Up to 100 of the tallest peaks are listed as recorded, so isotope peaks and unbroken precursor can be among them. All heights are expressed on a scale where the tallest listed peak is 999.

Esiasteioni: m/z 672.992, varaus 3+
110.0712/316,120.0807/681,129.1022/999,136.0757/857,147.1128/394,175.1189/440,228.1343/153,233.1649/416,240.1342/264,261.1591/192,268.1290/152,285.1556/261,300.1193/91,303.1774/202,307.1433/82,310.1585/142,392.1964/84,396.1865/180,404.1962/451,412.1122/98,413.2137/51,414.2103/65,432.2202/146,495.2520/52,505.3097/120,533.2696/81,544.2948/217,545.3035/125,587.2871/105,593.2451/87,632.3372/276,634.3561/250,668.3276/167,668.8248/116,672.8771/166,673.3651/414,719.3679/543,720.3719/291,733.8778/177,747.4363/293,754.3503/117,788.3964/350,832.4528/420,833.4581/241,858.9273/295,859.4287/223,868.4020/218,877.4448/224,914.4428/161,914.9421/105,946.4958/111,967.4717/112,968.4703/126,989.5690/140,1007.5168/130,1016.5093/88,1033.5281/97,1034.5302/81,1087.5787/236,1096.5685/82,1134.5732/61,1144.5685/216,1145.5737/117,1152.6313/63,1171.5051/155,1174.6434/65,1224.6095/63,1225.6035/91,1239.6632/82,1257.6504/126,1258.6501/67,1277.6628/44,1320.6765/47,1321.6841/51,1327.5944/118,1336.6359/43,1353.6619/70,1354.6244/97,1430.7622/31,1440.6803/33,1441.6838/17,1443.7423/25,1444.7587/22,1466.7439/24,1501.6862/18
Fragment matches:
147.1128,y1
392.1964,y3
754.3503,y6
868.4020,y7
967.4717,y8
1224.6095,y10
1353.6619,y11
1466.7439,y12
733.8778,y12^2+
858.9273,y14^2+
129.1022,y1-H2O
1336.6359,y11-NH3
668.3276,y11-H2O^2+
914.4428,y15-NH3^2+
120.0807,immonium F
136.0757,immonium Y
668.8248,y11-H2O^2+ isotope
859.4287,y14^2+ isotope
914.9421,y15-NH3^2+ isotope
968.4703,y8 isotope
1225.6035,y10 isotope
Putative peptide: ATQSYLQ(deam)EKVNSFQNMK
Confidence: 80%
Next best: ATQSYLQEKVN(deam)SFQNMK 10%
Too few site-determining ions to place the modification firmly.
Protein's organism: Homo sapiens | Precursor neutral mass: 2015.954 Da

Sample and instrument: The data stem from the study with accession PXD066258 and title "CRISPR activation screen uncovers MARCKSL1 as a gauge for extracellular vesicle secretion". The biological source of the sample is Homo sapiens. The proteins underwent trypsin digestion. Dissociation method: HCD.